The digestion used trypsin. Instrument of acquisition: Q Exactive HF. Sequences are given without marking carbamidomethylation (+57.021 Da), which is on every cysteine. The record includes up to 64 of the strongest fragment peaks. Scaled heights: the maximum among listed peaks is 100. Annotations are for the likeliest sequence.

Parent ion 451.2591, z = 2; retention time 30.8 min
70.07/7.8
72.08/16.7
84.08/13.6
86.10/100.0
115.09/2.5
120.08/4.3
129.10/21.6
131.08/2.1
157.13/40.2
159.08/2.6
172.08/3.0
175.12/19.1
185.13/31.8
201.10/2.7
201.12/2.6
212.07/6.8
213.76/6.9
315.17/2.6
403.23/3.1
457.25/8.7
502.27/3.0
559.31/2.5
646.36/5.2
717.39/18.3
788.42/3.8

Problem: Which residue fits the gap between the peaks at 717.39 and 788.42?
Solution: Delta = 71.03; match: alanine (A) (residue mass 71.04).

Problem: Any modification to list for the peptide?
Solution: No, none to report.

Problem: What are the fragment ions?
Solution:
86.10 → imm(L/I)
157.13 → a2
185.13 → b2
175.12 → y1
717.39 → y7
72.08 → imm(V)
646.36 → y6
788.42 → y8
403.23 → y3
315.17 → y6-NH3++
159.08 → internal AS
559.31 → y5
131.08 → internal AS-CO

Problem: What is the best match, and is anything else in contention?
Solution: LAASGVVER [firm]